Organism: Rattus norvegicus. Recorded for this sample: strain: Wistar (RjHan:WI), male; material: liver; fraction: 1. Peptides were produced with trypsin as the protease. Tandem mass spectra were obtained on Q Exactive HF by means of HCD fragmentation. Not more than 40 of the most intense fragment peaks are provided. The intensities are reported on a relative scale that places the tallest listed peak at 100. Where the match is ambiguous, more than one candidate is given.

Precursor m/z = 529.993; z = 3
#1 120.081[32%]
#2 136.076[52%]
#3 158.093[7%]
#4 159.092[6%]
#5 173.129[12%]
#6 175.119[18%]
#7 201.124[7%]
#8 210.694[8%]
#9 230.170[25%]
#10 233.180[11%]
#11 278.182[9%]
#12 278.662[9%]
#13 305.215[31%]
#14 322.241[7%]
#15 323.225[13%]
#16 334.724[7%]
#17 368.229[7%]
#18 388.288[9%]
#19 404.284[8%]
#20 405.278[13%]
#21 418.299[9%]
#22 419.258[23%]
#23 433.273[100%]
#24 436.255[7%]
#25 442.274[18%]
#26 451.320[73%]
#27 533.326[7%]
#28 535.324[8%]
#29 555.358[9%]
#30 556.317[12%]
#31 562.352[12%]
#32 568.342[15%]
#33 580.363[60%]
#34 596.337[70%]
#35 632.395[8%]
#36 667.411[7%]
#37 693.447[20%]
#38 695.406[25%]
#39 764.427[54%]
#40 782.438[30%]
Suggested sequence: (tmtpro)-QYVSIIEK(tmtpro)
Assignment confidence: 99%
Mods: a TMTpro tag on the N-terminus and a TMTpro tag on K8 | Protein: Lanosterol 14-alpha demethylase (Cyp51a1, Q64654) | Residues: 170-177 | Observed mass: 1586.957 Da | Order taken from the database: none
Fragment matches: imm Y at 136.08; internal SI-CO at 173.13; internal SI at 201.12; cleaved tag at 305.22; a1 at 405.28; b1 at 433.27; y1 at 451.32; y2-H2O at 562.35; a2 at 568.34; y2 at 580.36; b2 at 596.34; a3 at 667.41; y3 at 693.45; b3 at 695.41; b4-H2O at 764.43; b4 at 782.44